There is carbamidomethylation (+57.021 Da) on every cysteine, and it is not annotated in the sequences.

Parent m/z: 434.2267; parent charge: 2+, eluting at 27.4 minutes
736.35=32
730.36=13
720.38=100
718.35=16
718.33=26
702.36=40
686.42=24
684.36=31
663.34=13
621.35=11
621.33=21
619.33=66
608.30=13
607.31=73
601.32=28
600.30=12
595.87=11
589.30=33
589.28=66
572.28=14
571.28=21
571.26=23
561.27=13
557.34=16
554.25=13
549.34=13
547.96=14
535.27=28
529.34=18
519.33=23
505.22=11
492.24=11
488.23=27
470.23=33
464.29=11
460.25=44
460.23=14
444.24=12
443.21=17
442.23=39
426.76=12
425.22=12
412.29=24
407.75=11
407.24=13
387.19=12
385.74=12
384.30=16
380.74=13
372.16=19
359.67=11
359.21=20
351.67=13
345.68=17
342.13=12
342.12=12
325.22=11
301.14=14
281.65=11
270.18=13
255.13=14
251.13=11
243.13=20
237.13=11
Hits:
1) FTKTEEL (near certain, 99%)
Modifications: none
Formula: C39H62N8O14
Cleavages seen: 4 of 6
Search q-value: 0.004
Identified fragments:
736.35=32 [b6]
730.36=13 [unknown]
720.38=100 [y6]
718.35=16 [b6-H2O]
718.33=26 [unknown]
702.36=40 [y6-H2O]
686.42=24 [unknown]
684.36=31 [unknown]
663.34=13 [unknown]
621.35=11 [unknown]
621.33=21 [unknown]
619.33=66 [y5]
608.30=13 [unknown]
607.31=73 [b5]
601.32=28 [y5-H2O]
600.30=12 [unknown]
595.87=11 [unknown]
589.30=33 [b5-H2O]
589.28=66 [unknown]
572.28=14 [unknown]
571.28=21 [unknown]
571.26=23 [unknown]
561.27=13 [unknown]
557.34=16 [unknown]
554.25=13 [unknown]
549.34=13 [unknown]
547.96=14 [unknown]
535.27=28 [unknown]
529.34=18 [unknown]
519.33=23 [unknown]
505.22=11 [unknown]
492.24=11 [unknown]
488.23=27 [int KTEE]
470.23=33 [unknown]
464.29=11 [unknown]
460.25=44 [b4-H2O]
460.23=14 [unknown]
444.24=12 [unknown]
443.21=17 [unknown]
442.23=39 [unknown]
426.76=12 [unknown]
425.22=12 [parent-H2O++]
412.29=24 [unknown]
407.75=11 [unknown]
407.24=13 [unknown]
387.19=12 [unknown]
385.74=12 [unknown]
384.30=16 [unknown]
380.74=13 [unknown]
372.16=19 [unknown]
359.67=11 [b6-H2O++]
359.21=20 [b3-H2O]
351.67=13 [unknown]
345.68=17 [unknown]
342.13=12 [unknown]
342.12=12 [unknown]
325.22=11 [unknown]
301.14=14 [unknown]
281.65=11 [unknown]
270.18=13 [unknown]
255.13=14 [unknown]
251.13=11 [unknown]
243.13=20 [y2-H2O]
237.13=11 [unknown]

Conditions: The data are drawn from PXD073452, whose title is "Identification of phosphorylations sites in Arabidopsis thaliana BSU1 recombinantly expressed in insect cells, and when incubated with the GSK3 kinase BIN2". Species: Arabidopsis thaliana. Proteolysis was carried out with chymotrypsin.